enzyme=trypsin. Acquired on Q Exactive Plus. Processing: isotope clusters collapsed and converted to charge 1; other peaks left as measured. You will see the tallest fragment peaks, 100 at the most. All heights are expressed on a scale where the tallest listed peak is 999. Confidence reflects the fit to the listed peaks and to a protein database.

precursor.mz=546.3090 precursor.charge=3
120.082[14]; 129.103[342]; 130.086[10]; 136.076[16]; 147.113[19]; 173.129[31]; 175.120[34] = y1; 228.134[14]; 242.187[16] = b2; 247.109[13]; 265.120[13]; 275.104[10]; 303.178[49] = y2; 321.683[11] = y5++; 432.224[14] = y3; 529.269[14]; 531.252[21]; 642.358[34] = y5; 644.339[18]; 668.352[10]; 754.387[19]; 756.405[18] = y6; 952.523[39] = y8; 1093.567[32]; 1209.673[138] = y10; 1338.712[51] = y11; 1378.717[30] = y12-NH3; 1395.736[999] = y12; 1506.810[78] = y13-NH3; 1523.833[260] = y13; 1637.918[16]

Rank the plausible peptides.
LKGETRPVNPLEQR (99%)

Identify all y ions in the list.
y1, y2, y3, y5, y6, y8, y10, y11, y12 and y13.

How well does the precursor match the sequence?
Against the calculated m/z of 546.3092, the error is -0.3 ppm.

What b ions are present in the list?
b2.

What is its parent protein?
Bifunctional protein HldE (hldE, A0A7H8UCX4), residues 383 to 396; it is shared, with other genes numbering 1.